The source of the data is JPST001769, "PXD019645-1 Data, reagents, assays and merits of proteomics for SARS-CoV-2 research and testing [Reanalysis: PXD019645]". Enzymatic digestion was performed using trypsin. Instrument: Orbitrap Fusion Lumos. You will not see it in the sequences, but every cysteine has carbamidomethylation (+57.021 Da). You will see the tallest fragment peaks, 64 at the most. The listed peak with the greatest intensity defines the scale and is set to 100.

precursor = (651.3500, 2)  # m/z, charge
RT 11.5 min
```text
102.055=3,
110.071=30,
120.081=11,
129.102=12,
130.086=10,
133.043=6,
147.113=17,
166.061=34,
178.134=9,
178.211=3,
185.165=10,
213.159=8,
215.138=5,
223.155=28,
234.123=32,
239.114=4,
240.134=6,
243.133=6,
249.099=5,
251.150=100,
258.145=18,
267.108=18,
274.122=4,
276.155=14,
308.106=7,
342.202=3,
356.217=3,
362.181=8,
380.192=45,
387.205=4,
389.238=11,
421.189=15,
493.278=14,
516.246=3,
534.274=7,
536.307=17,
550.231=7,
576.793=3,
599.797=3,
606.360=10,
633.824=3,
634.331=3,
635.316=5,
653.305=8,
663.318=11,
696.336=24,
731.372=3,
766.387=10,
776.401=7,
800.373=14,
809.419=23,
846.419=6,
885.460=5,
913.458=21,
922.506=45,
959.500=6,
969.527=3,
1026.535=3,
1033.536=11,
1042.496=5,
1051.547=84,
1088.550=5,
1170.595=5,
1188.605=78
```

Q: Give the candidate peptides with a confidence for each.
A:
* LHELLCFLEK - 0.99

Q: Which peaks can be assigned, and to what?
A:
ion	m/z
imm(E)	102.055
imm(H)	110.071
imm(F)	120.081
y1-H2O	129.102
y1-NH3	130.086
imm(C(cam))	133.043
y1	147.113
int(EL-CO)	215.138
a2	223.155
int(HE-CO)	239.114
int(EL)	243.133
int(HE-H2O)	249.099
b2	251.150
y2-H2O	258.145
int(HE)	267.108
int(LC)	274.122
y2	276.155
int(CF)	308.106
int(ELL)	356.217
b3-H2O	362.181
b3	380.192
int(LLC)	387.205
y3	389.238
int(LCF)	421.189
b4	493.278
int(ELLC)	516.246
int(LLCF)	534.274
y4	536.307
int(CFLE)	550.231
b5	606.360
y5	696.336
b6	766.387
y6	809.419
a7	885.460
b7	913.458
y7	922.506
b8	1026.535
y8-H2O	1033.536
y8	1051.547
y9-H2O	1170.595
y9	1188.605

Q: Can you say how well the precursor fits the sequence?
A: Taking 651.3497 as the calculated m/z, the error equals +0.4 ppm.

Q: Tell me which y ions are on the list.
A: y1, y2, y3, y4, y5, y6, y7, y8 and y9.